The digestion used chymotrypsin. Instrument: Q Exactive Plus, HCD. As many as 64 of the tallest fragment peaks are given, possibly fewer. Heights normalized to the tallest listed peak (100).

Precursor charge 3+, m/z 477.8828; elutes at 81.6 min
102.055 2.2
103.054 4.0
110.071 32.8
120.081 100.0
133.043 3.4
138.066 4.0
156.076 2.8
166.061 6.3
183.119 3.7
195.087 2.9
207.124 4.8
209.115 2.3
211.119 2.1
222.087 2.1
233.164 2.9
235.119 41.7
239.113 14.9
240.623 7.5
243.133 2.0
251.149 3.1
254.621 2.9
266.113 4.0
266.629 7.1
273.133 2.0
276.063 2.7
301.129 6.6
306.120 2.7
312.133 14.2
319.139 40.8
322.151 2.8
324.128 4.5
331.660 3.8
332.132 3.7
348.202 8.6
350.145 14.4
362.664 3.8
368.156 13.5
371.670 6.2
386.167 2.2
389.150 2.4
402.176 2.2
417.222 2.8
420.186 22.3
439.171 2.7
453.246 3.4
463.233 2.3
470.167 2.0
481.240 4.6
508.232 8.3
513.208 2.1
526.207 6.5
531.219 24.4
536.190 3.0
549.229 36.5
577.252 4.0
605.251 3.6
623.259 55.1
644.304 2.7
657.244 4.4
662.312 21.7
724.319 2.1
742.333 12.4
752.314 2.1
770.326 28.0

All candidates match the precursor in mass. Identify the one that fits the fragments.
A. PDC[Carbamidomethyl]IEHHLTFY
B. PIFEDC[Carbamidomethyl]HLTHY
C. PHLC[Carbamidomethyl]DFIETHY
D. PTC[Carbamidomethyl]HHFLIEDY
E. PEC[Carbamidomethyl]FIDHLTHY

C, namely PHLC[Carbamidomethyl]DFIETHY. Matched b and y ions by option: 1 for A, 2 for B, 12 for C, 0 for D and 2 for E.

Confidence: very high
Peak annotations: {"102.055": "E immonium", "110.071": "H immonium", "120.081": "F immonium", "133.043": "C(cam) immonium", "207.124": "a2", "211.119": "int(TH-CO)", "235.119": "b2", "239.113": "int(TH)", "243.133": "int(IE)", "251.149": "int(HL)", "254.621": "b4²⁺", "266.113": "y4-H2O²⁺", "276.063": "int(C[Carbamidomethyl]D)", "301.129": "y2-H2O", "312.133": "b5²⁺", "319.139": "y2", "331.660": "y5²⁺", "348.202": "b3", "350.145": "int(ETH-H2O)", "368.156": "int(ETH)", "389.150": "int(LC[Carbamidomethyl]D)", "402.176": "y3-H2O", "420.186": "y3", "481.240": "int(IETH)", "508.232": "b4", "526.207": "int(HLC[Carbamidomethyl]D)", "531.219": "y4-H2O", "549.229": "y4", "605.251": "b5-H2O", "623.259": "b5", "644.304": "y5-H2O", "662.312": "y5", "742.333": "a6", "752.314": "b6-H2O", "770.326": "b6"}